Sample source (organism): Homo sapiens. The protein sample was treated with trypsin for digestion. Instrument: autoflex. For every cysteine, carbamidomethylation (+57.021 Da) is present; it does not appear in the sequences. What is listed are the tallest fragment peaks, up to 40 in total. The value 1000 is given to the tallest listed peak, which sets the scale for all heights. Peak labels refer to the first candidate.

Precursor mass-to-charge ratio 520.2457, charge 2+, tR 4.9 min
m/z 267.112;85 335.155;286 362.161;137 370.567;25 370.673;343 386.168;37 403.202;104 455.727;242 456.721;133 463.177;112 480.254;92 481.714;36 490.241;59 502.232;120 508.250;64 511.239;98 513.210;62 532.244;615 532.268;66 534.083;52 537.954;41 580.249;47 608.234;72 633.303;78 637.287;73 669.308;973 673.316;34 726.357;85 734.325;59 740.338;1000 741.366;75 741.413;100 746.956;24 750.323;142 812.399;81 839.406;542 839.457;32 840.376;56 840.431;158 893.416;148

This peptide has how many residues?
Number of residues: 9.

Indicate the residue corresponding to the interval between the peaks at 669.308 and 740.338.
The gap is 71.030, which matches alanine (A), residue mass 71.037.

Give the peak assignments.
mz,ion
403.202,y3
532.244,y4
669.308,y5
335.155,y5(2+)
740.338,y6
370.673,y6(2+)
839.406,y7
455.727,y8(2+)
508.250,b5
637.287,b6
362.161,y6-NH3(2+)
893.416,y8-NH3
490.241,b5-H2O
480.254,a5
511.239,p-H2O(2+)

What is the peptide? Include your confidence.
EAVAHENNR
Reliability: secure

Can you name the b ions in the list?
b5 and b6.

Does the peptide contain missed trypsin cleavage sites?
No missed cleavages.

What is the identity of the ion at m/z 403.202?
m/z 403.202 is due to y3, that is, the last 3 residues (NNR), charge 1+.

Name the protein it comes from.
Gamma-soluble NSF attachment protein (NAPG, Q99747), residues 61 to 69.